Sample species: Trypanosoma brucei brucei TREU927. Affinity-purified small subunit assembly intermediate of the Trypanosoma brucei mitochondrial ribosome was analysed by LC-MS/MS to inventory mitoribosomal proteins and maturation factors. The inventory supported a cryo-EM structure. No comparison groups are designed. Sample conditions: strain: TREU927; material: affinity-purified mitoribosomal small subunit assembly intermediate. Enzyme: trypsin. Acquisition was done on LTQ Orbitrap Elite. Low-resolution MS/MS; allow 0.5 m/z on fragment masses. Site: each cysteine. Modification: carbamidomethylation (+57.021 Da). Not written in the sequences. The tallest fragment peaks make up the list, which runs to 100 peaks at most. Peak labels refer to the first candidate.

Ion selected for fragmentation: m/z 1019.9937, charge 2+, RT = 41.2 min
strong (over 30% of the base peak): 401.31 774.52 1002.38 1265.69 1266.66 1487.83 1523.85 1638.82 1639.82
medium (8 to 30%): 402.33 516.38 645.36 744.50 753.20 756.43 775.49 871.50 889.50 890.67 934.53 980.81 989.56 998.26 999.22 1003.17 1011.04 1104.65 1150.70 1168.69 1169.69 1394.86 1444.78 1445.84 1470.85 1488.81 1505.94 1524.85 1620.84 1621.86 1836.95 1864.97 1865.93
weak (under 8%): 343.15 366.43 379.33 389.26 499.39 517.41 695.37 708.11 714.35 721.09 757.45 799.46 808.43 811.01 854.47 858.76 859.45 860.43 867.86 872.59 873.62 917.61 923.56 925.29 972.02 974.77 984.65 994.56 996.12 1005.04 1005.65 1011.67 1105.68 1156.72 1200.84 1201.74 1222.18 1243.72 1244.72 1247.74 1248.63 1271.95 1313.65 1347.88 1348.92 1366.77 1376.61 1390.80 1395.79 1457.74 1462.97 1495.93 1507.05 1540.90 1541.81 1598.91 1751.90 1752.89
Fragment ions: y3 at 401.31, y4 at 516.38, y5 at 645.36, y6 at 774.52, y7 at 889.50, y12++ at 753.20, y16++ at 984.65, b9 at 994.56, b10 at 1150.70, b11 at 1265.69, b12 at 1394.86, b13 at 1523.85, b14 at 1638.82, b15 at 1751.90, b16 at 1864.97, y4-NH3 at 499.39, y6-H2O at 756.43, y7-H2O at 871.50, y9-NH3 at 1156.72, y10-NH3 at 1243.72, y11-NH3 at 1390.80, y12-NH3 at 1487.83, b4-H2O at 389.26, b11-H2O at 1247.74, b11-NH3 at 1248.63, b14-H2O at 1620.84, b14-NH3 at 1621.86, a4 at 379.33, a12 at 1366.77, a16 at 1836.95, prec-H2O++ at 1011.04, y3 isotope at 402.33, y6 isotope at 775.49, b11 isotope at 1266.66, b12 isotope at 1395.79, y12-NH3 isotope at 1488.81, b13 isotope at 1524.85, b14 isotope at 1639.82, b15 isotope at 1752.89, b16 isotope at 1865.93
First choice: ATSFQPFSQRDEEDLIR (confident, 99%)
Theoretical neutral mass: 2037.9756 Da; Precursor error: -1.3 ppm; Cleavages seen: 10 of 16; Protein: Kinetoplast polyadenylation/uridylation factor 1 (10C8.390, Q587F7); Location: 24-40; Species: Trypanosoma brucei; Residues whose order the peaks leave open: T2-Q5, P6-Q9